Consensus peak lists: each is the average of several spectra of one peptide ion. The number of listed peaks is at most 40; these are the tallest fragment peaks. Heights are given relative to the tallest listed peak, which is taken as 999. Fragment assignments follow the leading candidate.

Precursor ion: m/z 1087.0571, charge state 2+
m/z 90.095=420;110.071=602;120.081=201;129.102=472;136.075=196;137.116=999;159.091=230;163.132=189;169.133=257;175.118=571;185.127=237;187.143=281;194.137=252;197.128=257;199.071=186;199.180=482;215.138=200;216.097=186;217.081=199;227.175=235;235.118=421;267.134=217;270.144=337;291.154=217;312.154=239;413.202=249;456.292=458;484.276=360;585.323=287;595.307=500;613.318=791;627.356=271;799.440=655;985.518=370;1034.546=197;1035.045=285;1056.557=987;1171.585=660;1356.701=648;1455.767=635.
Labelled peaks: 175.12 y1, 456.29 y4, 627.36 y6, 799.44 y8, 985.52 y9, 1056.56 y10, 1171.59 y11, 1356.70 y13, 1455.77 y14, 215.14 b2, 197.13 b2-H2O, 312.15 b3-H2O, 187.14 a2, 185.13 int. AL, 199.07 int. TD-H2O, 217.08 int. TD, 159.09 immonium W
Peptide: LTDMVT[Carbamidomethyl]VGKDAWATGNPALR
Confidence: confident, 99%
Competing matches: -
Modified residues: carbamidomethylation on T6
Stretches of unproven order: L1-T2, D3-T6, G8-K9, A13-T14, G15-N16, P17-L19

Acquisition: The biological material was derived from Escherichia coli. For these spectra the fragmentation method was HCD.